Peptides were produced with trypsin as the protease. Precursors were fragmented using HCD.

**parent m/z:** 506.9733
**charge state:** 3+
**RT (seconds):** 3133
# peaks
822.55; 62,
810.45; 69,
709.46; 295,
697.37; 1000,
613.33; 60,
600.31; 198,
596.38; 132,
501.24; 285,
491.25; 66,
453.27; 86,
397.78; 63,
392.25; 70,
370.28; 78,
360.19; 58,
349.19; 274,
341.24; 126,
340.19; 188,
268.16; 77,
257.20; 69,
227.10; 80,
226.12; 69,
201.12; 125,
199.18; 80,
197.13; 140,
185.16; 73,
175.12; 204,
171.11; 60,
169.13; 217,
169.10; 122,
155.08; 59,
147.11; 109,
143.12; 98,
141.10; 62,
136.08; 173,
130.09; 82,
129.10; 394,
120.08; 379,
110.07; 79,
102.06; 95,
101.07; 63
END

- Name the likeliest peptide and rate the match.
  1. KKPELLLPVYYR	0.99

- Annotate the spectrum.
  y1 (175.12) | y3 (501.24) | y4 (600.31) | y5 (697.37) | y5^2+ (349.19) | y6 (810.45) | b2 (257.20) | b2^2+ (129.10) | b5 (596.38) | b6 (709.46) | b7 (822.55) | PV-CO internal (169.13) | PV internal (197.13) | PE internal (227.10) | PEL internal (340.19) | PVY internal (360.19) | PELL internal (453.27) | Imm-E (102.06) | Imm-Y (136.08)